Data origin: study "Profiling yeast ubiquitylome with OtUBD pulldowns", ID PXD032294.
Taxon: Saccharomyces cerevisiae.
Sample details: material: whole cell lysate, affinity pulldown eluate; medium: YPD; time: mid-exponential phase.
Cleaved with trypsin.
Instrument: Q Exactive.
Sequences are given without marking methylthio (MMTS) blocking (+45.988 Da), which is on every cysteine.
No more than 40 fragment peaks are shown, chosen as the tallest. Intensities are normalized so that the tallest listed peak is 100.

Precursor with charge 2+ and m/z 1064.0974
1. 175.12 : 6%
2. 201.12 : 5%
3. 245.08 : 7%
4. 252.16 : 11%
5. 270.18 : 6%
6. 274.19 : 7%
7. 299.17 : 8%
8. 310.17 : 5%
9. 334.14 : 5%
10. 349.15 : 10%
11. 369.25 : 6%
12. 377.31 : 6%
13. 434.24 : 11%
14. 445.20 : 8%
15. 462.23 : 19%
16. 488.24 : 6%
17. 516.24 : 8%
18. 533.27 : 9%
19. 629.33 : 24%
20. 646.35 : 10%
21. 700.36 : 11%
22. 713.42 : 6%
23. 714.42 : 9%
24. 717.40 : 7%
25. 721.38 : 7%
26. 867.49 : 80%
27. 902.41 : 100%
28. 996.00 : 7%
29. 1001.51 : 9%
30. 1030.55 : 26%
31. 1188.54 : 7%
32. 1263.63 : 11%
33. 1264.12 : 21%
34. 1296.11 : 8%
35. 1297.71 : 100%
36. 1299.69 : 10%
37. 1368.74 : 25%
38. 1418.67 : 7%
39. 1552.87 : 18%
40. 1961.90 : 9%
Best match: IANYIALAPAVYPGPLLNEK, 90%
Theoretical neutral mass: 2126.1776 Da
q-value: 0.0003
Source protein: Sterol esterase 1 (YEH1, Q07804)
Position in protein: 347-366
Observed mass: 2126.180 Da
Order not shown by the fragments: I1-N3, P9-V11, P13-G14, P15-K20
Peak labels:
m/z 299.17: b(3)
m/z 349.15: internal-ANY
m/z 369.25: internal-IALA
m/z 434.24: a(4)
m/z 445.20: b(4)-NH3
m/z 462.23: b(4)
m/z 629.33: b(6)-NH3
m/z 646.35: b(6)
m/z 713.42: y(6)
m/z 867.49: y(8)
m/z 1030.55: y(9)
m/z 1297.71: y(12)
m/z 1368.74: y(13)
m/z 1552.87: y(15)